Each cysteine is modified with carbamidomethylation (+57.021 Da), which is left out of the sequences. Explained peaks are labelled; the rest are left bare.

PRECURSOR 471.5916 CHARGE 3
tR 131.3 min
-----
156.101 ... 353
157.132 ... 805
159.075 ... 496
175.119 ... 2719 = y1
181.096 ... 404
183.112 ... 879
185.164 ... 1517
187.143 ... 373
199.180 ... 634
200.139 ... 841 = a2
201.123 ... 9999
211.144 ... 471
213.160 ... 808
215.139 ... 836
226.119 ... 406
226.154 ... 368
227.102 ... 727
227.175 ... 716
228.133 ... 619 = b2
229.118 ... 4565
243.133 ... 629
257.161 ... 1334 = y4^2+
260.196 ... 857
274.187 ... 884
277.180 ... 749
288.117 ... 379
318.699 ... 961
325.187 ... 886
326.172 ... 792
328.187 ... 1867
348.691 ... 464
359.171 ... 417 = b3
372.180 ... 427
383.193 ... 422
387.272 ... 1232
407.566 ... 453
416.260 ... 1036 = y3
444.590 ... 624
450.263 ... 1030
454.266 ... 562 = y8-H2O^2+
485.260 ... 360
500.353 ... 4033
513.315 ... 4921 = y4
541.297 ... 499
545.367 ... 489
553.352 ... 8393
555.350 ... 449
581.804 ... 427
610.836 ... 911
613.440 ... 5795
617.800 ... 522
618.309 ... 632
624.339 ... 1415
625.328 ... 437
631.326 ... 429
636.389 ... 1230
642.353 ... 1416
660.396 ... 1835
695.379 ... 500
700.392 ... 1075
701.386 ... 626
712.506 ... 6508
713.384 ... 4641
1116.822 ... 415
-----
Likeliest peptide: NLMELAEVPQLR [45%] / NLMELAVEPQLR [40%] / other [15%]
The order of two neighbouring residues is in doubt.
Precursor neutral mass: 1411.753 Da

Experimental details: Taxonomy: Aquifex aeolicus. Recorded for this sample: strain: VF5; material: cells; medium: SME mineral medium with thiosulfate under H2/CO2; time: late exponential phase; extract: total protein extract (5% SDS), S-Trap digestion. Proteins were cut into peptides with trypsin. Fragmentation: HCD; instrument: Q Exactive.